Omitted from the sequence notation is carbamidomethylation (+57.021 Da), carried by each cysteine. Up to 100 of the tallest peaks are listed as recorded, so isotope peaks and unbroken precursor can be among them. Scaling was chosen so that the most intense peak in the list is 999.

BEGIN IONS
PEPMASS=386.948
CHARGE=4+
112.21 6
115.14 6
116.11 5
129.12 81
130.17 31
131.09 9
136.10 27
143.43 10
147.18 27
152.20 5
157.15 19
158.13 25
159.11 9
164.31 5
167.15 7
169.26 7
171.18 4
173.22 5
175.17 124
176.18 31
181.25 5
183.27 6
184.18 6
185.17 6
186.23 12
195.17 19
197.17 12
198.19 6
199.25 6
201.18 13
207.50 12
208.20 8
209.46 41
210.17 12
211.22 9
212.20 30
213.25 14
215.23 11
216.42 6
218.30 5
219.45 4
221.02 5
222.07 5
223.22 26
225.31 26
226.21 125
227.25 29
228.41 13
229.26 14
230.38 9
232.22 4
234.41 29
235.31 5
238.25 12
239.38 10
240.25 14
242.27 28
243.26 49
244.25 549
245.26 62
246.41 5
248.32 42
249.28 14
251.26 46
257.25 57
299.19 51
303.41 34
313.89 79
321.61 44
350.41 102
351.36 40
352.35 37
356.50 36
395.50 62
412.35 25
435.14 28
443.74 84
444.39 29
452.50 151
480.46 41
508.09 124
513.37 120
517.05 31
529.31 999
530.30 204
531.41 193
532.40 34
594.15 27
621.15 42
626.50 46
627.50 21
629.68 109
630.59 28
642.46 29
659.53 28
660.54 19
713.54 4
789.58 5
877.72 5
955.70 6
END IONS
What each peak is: 529.31 b5; 244.25 y2-NH3; 530.30 b5 M+1; 452.50 y7(2+); 508.09 b9-H2O(2+); 513.37 y4; 129.12 y1-H2O; 395.50 y6(2+); 243.26 y2-H2O; 626.50 y5; 517.05 b9(2+); 212.20 b2-H2O; 642.46 b6; 147.18 y1; 136.10 imm Y; 627.50 y5 M+1
Leading candidate: QTLDALNYLHDNK (prob. 95%)
Monoisotopic mass: 1543.7631 Da
Share of listed intensity explained: 53%
Protein match: STE20-like serine/threonine-protein kinase (SLK, Q9H2G2)
Location: 138-150
Order not shown by the fragments: Q1-A5, H10-N12

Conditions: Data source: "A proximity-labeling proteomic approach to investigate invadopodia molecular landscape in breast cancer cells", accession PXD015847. The specimen is from Homo sapiens. BioID proximity biotinylation was used to map the in-cell neighbours of the invadopodia protein Tks5 in MDA-MB-231 breast cancer cells seeded on gelatin. Biotinylated proteins captured from cells expressing full-length Tks5-BirA*, PX-domain-deleted Tks5-BirA* (short form, not localized to invadopodia) or BirA* alone were compared by label-free quantification, with biological duplicates each injected three times. Conditions of this sample: strain: MDA-MB-231; material: cells; extract: avidin pulldown of biotinylated proteins. Proteolysis was carried out with trypsin. Note that the instrument was LTQ Orbitrap Velos. Fragments were measured at unit resolution, so match them within 0.5 m/z.